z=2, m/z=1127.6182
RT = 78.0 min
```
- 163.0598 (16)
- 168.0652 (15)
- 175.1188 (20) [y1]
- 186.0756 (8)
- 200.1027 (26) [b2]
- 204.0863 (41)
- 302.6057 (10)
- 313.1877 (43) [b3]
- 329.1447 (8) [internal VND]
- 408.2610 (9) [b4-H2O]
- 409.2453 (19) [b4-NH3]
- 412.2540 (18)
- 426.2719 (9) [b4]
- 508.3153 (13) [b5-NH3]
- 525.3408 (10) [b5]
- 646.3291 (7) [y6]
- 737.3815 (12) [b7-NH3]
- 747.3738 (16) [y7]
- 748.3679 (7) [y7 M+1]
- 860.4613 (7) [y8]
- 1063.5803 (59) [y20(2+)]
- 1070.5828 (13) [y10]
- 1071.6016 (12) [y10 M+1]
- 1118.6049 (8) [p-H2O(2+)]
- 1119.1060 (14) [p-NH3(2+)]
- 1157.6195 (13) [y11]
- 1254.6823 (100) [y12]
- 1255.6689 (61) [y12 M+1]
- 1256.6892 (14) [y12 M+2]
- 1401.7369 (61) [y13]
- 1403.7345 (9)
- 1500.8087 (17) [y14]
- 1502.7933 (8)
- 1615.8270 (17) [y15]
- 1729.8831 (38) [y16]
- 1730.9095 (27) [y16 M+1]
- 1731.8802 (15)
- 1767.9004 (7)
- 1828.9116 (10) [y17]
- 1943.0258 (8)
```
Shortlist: {"QAILVNDVFPSPLITGNKGDR": 0.99}
PTMs: none; Molecular formula: C100H164N28O31; Theoretical neutral mass: 2253.2117 Da; Error: +4.5 ppm; Intensity explained: 81%; Precursor neutral mass: 2253.222 Da; Residues the ladder does not order: P12-L13, G16-D20

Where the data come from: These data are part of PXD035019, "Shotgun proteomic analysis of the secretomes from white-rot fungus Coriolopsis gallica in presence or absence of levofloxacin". organism=Coriolopsis gallica. Sample details: strain: CLBE55 (BRFM 3473); material: culture supernatant (secretome); medium: M7 medium with 300 µM CuSO4. Protease for the digest: trypsin. Data acquired on Q Exactive HF.